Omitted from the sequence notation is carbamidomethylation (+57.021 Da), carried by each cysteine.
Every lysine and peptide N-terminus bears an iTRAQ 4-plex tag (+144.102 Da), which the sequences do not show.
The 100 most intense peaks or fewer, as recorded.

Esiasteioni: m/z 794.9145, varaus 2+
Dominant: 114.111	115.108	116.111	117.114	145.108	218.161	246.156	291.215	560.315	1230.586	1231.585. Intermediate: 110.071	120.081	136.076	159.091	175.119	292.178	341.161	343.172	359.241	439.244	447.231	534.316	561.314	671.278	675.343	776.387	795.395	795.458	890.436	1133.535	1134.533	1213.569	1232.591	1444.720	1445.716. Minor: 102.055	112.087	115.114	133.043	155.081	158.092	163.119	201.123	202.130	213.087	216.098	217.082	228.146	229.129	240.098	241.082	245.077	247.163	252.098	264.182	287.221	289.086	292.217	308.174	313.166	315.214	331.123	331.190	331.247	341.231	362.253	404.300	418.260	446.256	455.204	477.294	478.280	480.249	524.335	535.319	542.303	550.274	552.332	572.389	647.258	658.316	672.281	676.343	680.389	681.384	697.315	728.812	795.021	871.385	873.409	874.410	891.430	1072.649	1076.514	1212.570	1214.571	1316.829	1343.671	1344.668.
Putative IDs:
  TLPGWNTDISNAR (very strong)
PTMs: only the fixed ones
Theoretical neutral mass: 1587.8127 Da
Mass error: +1.1 ppm
Intensity explained: 75%
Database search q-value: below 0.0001
Protein match: Adenylosuccinate synthetase isozyme 2 (Adss2, P46664)
Residues: 404-416
Neutral mass: 1587.814 Da
Labelled peaks: 112.087 = imm R-NH3 | 114.111 = reporter ion | 115.108 = reporter ion | 115.114 = reporter ion | 116.111 = reporter ion | 117.114 = reporter ion | 145.108 = tag ion | 155.081 = int PG | 158.092 = y1-NH3 | 159.091 = imm W | 175.119 = y1 | 201.123 = int IS | 216.098 = int NT | 217.082 = int TD | 218.161 = a1 | 228.146 = y2-H2O | 229.129 = y2-NH3 | 246.156 = b1 | 331.123 = int NTD | 331.247 = a2 | 341.161 = int PGW | 341.231 = b2-H2O | 343.172 = y3-NH3 | 359.241 = b2 | 447.231 = y4 | 455.204 = int PGWN | 542.303 = y5-H2O | 560.315 = y5 | 561.314 = y5 isotope | 658.316 = y6-NH3 | 671.278 = int PGWNTD | 672.281 = int PGWNTD isotope | 675.343 = y6 | 676.343 = y6 isotope | 681.384 = b5-H2O | 776.387 = y7 | 873.409 = y8-NH3 | 890.436 = y8 | 1076.514 = y9 | 1133.535 = y10 | 1134.533 = y10 isotope | 1212.570 = y11-H2O | 1213.569 = y11-NH3 | 1214.571 = y11-NH3 isotope | 1230.586 = y11 | 1231.585 = y11 isotope | 1232.591 = y11 2nd isotope | 1343.671 = b11 | 1344.668 = b11 isotope

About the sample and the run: The sample was taken from Mus musculus. Conditions of this sample: material: sperm; itraq mix: Cmtm4 knockout and wild type. Proteins were proteolysed with trypsin. Spectrometer: Q Exactive.